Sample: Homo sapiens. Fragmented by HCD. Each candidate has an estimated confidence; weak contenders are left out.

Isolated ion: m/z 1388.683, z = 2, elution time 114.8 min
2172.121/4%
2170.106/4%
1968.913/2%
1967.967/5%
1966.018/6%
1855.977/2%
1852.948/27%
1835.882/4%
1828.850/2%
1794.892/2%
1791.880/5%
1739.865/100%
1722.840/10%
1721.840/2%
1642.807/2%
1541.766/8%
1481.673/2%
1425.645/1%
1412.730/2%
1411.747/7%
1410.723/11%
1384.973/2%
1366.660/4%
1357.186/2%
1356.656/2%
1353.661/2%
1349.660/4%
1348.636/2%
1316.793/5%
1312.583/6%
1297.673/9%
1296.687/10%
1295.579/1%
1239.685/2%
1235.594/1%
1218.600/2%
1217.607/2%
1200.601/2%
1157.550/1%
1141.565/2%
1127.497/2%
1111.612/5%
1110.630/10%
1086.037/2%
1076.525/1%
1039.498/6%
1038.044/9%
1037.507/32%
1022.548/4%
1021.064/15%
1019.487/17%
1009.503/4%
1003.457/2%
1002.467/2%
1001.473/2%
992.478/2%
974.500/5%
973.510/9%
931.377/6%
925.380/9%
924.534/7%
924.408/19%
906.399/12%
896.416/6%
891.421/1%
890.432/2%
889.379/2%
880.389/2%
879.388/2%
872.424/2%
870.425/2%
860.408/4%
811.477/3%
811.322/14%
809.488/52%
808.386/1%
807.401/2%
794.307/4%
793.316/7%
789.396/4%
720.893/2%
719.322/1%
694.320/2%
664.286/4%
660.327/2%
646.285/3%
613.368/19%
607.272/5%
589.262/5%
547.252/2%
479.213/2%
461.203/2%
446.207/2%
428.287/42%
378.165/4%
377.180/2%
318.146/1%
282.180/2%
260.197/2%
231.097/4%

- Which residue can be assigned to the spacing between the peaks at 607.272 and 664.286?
  With a residue mass of 57.021, glycine (G) matches the gap of 57.014.

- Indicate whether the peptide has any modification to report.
  Yep: oxidation on M7.

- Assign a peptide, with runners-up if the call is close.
  1. TEFTQGM[+15.9949]ILPTMNGESVDPVGQPALK	99%

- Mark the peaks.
  231.097 b2 | 260.197 y2 | 282.180 int. PAL | 318.146 int. GM[+15.9949]I | 377.180 int. FTQ | 378.165 b3 | 428.287 y4 | 446.207 int. QGM[+15.9949]I | 461.203 b4-18 | 479.213 b4 | 589.262 b5-18 | 607.272 b5 | 613.368 y6 | 646.285 b6-18 | 664.286 b6 | 793.316 b7-18 | 794.307 b7-17 | 809.488 y8 | 811.322 b7 | 860.408 b8-64 | 870.425 y17^2+ | 896.416 a8 | 906.399 b8-18 | 924.408 b8 | 974.500 y19-18^2+ | 1009.503 a9 | 1019.487 b9-18 | 1037.507 b9 | 1076.525 y21-18^2+ | 1110.630 y11 | 1235.594 b11 | 1296.687 y13 | 1348.636 b12-18 | 1410.723 y14 | 1541.766 y15 | 1642.807 y16 | 1721.840 y17-18 | 1722.840 y17-17 | 1739.865 y17 | 1852.948 y18 | 1966.018 y19 | 2170.106 y21